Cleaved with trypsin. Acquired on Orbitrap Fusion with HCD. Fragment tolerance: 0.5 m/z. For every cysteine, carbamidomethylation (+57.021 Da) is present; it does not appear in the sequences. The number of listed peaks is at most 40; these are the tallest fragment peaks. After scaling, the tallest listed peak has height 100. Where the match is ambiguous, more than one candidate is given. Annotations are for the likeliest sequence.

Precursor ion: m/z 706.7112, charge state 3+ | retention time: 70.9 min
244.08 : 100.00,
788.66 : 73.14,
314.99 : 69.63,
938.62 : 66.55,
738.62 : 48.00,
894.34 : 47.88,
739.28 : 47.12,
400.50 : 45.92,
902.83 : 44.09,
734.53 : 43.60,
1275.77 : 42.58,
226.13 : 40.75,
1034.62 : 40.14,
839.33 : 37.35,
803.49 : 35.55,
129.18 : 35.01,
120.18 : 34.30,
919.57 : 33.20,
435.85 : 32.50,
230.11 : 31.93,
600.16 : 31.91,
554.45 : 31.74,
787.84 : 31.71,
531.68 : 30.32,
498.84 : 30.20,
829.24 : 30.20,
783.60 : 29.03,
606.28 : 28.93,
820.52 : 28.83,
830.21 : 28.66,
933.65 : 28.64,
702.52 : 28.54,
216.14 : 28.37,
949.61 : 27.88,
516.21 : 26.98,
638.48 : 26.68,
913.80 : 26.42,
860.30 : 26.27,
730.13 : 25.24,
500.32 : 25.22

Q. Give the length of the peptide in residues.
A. Residues: 19.

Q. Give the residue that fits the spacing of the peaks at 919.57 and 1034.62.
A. Subtraction gives 115.05, which matches the residue mass of aspartate (D) (115.03).

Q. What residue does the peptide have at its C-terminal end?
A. R = arginine.

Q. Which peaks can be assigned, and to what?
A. 244.08 -> b2 | 738.62 -> y13 2+ | 902.83 -> y16 2+ | 734.53 -> y6 | 1275.77 -> y11 | 226.13 -> b2-H2O | 1034.62 -> y9 | 120.18 -> immonium F | 919.57 -> y8 | 600.16 -> b11 2+ | 787.84 -> y14 2+ | 216.14 -> a2 | 516.21 -> a5 | 638.48 -> y11 2+ | 500.32 -> y4

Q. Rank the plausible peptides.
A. NEAQTVAEKLDGQSFVLIR
How sure: 99%

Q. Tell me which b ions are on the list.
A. b2 and b11.

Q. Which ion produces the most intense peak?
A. m/z 244.08 corresponds to b2, i.e. the first 2 residues (NE), charge 1+.